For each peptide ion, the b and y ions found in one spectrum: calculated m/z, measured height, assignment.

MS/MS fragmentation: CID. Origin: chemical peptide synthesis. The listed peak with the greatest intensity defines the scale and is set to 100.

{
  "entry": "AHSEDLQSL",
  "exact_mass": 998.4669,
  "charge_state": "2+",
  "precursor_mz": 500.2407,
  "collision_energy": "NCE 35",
  "mz_values": [209.103, 219.134, 270.606, 327.148, 347.193, 391.177, 425.178, 434.693, 460.277, 464.722, 540.205, 575.304, 653.289, 781.348, 868.380],
  "intensity_values": [3, 52, 4, 3, 8, 8, 24, 63, 4, 3, 4, 1, 15, 100, 43],
  "label": ["b(2)", "y(2)", "b(5)++", "b(6)++", "y(3)", "b(7)++", "b(4)", "b(8)++", "y(4)", "y(8)++", "b(5)", "y(5)", "b(6)", "b(7)", "b(8)"]
}

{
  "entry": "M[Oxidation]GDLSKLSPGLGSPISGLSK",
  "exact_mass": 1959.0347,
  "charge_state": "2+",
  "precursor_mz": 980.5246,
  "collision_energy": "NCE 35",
  "mz_values": [320.091, 404.250, 433.175, 479.782, 491.282, 501.750, 520.207, 558.292, 604.366, 630.319, 648.302, 656.877, 678.845, 701.419, 720.925, 735.387, 761.386, 764.441, 778.903, 788.451, 807.414, 820.983, 845.473, 848.418, 863.956, 878.496, 907.472, 945.471, 958.557, 1002.492, 1015.578, 1112.631, 1115.577, 1172.598, 1199.663, 1259.630, 1312.747, 1440.842, 1469.767, 1527.874, 1556.799, 1640.958, 1726.904, 1813.936],
  "intensity_values": [3, 5, 3, 1, 13, 2, 6, 1, 2, 3, 9, 1, 1, 23, 3, 6, 29, 9, 2, 9, 3, 32, 30, 51, 6, 8, 13, 6, 19, 2, 8, 100, 12, 3, 62, 10, 30, 8, 6, 4, 3, 1, 5, 1],
  "label": ["b(3)", "y(4)", "b(4)", "y(10)++", "y(5)", "b(10)++", "b(5)", "b(11)++", "y(6)", "b(13)++", "b(6)", "y(14)++", "b(14)++", "y(7)", "y(15)++", "b(15)++", "b(7)", "y(16)++", "b(16)++", "y(8)", "b(17)++", "y(17)++", "y(9)", "b(8)", "b(18)++", "y(18)++", "b(19)++", "b(9)", "y(10)", "b(10)", "y(11)", "y(12)", "b(11)", "b(12)", "y(13)", "b(13)", "y(14)", "y(15)", "b(15)", "y(16)", "b(16)", "y(17)", "b(18)", "b(19)"]
}

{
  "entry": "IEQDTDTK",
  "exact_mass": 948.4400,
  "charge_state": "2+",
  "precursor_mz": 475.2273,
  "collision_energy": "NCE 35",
  "mz_values": [147.113, 243.134, 248.160, 354.164, 363.187, 371.193, 418.685, 464.235, 486.219, 579.262, 587.267, 702.294, 707.321, 803.342, 836.363],
  "intensity_values": [2, 36, 20, 4, 2, 6, 5, 12, 2, 19, 2, 21, 100, 2, 13],
  "label": ["y(1)", "b(2)", "y(2)", "y(6)++", "y(3)", "b(3)", "y(7)++", "y(4)", "b(4)", "y(5)", "b(5)", "b(6)", "y(6)", "b(7)", "y(7)"]
}

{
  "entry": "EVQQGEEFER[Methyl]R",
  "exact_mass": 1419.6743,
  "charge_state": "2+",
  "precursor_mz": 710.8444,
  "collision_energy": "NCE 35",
  "mz_values": [229.118, 345.236, 357.177, 375.698, 440.220, 468.730, 474.278, 485.235, 532.760, 542.257, 596.789, 621.347, 646.323, 671.299, 750.389, 800.342, 879.432, 936.453, 947.411, 1064.512, 1076.453, 1246.570],
  "intensity_values": [2, 40, 3, 7, 4, 8, 2, 4, 11, 5, 14, 31, 100, 15, 16, 7, 3, 7, 5, 3, 17, 25],
  "label": ["b(2)", "y(2)", "b(3)", "y(5)++", "y(6)++", "y(7)++", "y(3)", "b(4)", "y(8)++", "b(5)", "y(9)++", "y(4)", "y(10)++", "b(6)", "y(5)", "b(7)", "y(6)", "y(7)", "b(8)", "y(8)", "b(9)", "b(10)"]
}

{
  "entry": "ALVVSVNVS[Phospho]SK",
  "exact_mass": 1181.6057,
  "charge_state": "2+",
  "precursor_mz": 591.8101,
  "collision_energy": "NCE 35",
  "mz_values": [185.128, 234.145, 284.197, 307.631, 357.165, 383.265, 400.681, 401.143, 470.297, 499.750, 500.212, 556.292, 569.366, 614.255, 683.409, 713.323, 782.477, 800.355, 899.423, 949.475, 998.492, 1036.507],
  "intensity_values": [22, 8, 56, 3, 5, 28, 10, 43, 30, 54, 29, 26, 50, 31, 7, 34, 19, 100, 80, 3, 36, 7],
  "label": ["b(2)", "y(2)", "b(3)", "y(5)++", "y(6)++", "b(4)", "y(7)++", "y(3)", "b(5)", "y(9)++", "y(4)", "y(10)++", "b(6)", "y(5)", "b(7)", "y(6)", "b(8)", "y(7)", "y(8)", "b(9)", "y(9)", "b(10)"]
}

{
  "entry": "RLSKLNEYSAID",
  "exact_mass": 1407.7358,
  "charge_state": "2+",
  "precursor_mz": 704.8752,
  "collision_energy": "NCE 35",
  "mz_values": [247.129, 270.192, 318.166, 356.727, 357.224, 405.198, 421.248, 485.319, 502.780, 526.767, 546.296, 568.261, 570.283, 581.814, 598.404, 626.825, 638.356, 697.304, 712.446, 811.347, 841.489, 924.431, 1004.552, 1052.526, 1091.584, 1139.558, 1162.621],
  "intensity_values": [9, 9, 2, 2, 18, 4, 6, 18, 18, 4, 17, 39, 11, 87, 26, 4, 100, 8, 19, 3, 34, 3, 30, 3, 9, 3, 17],
  "label": ["y(2)", "b(2)", "y(3)", "b(6)++", "b(3)", "y(4)", "b(7)++", "b(4)", "b(8)++", "y(9)++", "b(9)++", "y(5)", "y(10)++", "b(10)++", "b(5)", "y(11)++", "b(11)++", "y(6)", "b(6)", "y(7)", "b(7)", "y(8)", "b(8)", "y(9)", "b(9)", "y(10)", "b(10)"]
}

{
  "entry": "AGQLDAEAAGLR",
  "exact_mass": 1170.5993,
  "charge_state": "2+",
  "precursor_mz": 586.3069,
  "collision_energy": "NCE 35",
  "mz_values": [175.119, 257.124, 288.203, 345.224, 370.208, 416.262, 485.235, 487.299, 522.278, 550.788, 556.273, 616.341, 685.315, 687.378, 756.352, 802.405, 827.389, 884.411, 915.489, 997.495],
  "intensity_values": [4, 25, 5, 41, 19, 31, 22, 42, 22, 7, 17, 42, 17, 52, 18, 100, 29, 5, 50, 11],
  "label": ["y(1)", "b(3)", "y(2)", "y(3)", "b(4)", "y(4)", "b(5)", "y(5)", "y(10)++", "y(11)++", "b(6)", "y(6)", "b(7)", "y(7)", "b(8)", "y(8)", "b(9)", "b(10)", "y(9)", "b(11)"]
}